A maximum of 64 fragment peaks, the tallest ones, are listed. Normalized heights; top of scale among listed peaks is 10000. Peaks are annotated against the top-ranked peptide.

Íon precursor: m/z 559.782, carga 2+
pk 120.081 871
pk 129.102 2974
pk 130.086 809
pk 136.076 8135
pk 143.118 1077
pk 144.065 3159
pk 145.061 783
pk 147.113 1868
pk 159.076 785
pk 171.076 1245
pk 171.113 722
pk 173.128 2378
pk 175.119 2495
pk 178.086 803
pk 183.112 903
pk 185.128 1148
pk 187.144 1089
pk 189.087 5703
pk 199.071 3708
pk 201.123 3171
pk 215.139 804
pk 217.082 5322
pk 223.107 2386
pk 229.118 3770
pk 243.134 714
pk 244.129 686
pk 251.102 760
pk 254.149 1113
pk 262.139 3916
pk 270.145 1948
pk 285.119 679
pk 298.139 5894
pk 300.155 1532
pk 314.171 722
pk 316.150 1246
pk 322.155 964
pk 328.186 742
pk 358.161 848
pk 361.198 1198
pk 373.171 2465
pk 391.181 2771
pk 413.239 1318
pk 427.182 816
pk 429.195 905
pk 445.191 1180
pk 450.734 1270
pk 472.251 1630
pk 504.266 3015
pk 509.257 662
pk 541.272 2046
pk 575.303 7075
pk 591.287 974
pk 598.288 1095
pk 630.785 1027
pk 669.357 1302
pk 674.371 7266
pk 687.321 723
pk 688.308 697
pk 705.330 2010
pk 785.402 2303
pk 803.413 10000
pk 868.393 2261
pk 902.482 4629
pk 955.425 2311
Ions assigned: y1+ +K at 147.11; y2+ +D at 262.14; y3+ +E at 391.18; y4+ +L at 504.27; y5+ +A at 575.30; y6+ +V at 674.37; y7+ +E at 803.41; y8+ +V at 902.48; b2+ +DT at 217.08; b3+ +V at 316.15; b4+ +E at 445.19; y1-H2O+ at 129.10; y1-NH3+ at 130.09; y2-H2O+ at 244.13; y3-H2O+ at 373.17; y7-H2O+ at 785.40; b2-H2O+ at 199.07; b3-H2O+ at 298.14; b4-H2O+ at 427.18; a2+ at 189.09; int(VA-CO) at 143.12; int(VA) at 171.11; int(TV-CO) at 173.13; int(TV-H2O) at 183.11; int(AL) at 185.13; int(TV) at 201.12; int(LE-CO) at 215.14; int(VE) at 229.12; int(LE) at 243.13; int(EVA) at 300.16; int(ALE) at 314.17; int(VEV) at 328.19; int(LED) at 358.16; int(EVAL) at 413.24; int(ALED) at 429.20
Peptide call: DTVEVALEDK
Estimated confidence: 99%
Molecular formula: C47H79N11O20
Theoretical neutral mass: 1117.5503 Da
Explained intensity: 67%
Cleavages seen: 8 of 9
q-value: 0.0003
From protein: Filamin-C (FLNC, Q14315)
Protein's organism: Homo sapiens
Neutral mass: 1117.549 Da
Residues the ladder does not order: D1-T2

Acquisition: The origin of the sample is Homo sapiens. Experimental condition: strain: LX-2; material: hepatic stellate cells (live-cell labeling); comparison: 10 µM DP-PT probe versus no-probe control. The peptides come from proteins digested with trypsin. Acquisition: HCD on Q Exactive.